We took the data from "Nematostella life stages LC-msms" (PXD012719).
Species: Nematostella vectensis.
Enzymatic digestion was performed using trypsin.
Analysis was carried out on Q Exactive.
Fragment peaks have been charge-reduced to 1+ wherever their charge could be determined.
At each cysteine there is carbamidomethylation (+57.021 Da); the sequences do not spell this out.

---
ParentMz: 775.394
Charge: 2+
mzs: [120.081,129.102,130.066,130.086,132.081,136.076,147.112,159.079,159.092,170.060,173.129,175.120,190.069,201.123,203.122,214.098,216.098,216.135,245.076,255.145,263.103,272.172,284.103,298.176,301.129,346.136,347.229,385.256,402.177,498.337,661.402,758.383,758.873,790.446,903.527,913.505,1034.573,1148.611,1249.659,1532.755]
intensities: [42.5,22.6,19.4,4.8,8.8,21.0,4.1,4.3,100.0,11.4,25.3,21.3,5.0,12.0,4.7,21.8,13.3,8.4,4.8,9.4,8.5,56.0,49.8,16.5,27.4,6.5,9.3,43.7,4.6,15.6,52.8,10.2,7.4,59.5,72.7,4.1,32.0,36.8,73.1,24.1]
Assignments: 175.120 [y1] | 272.172 [y2] | 385.256 [y3] | 498.337 [y4] | 661.402 [y5] | 790.446 [y6] | 903.527 [y7] | 1034.573 [y8] | 1148.611 [y9] | 1249.659 [y10] | 301.129 [b2] | 402.177 [b3] | 255.145 [y2-NH3] | 284.103 [b2-NH3] | 216.098 [internal NT] | 136.076 [Imm-Y] | 159.092 [Imm-W]
Possible sequences:
* WNTNMLEYILPR [very high]
Calculated monoisotopic mass: 1548.7759 Da
Explained intensity: 71%
Cleavages seen: 10 of 11
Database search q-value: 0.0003
Species: Nematostella vectensis
Residues whose order the peaks leave open: W1-N2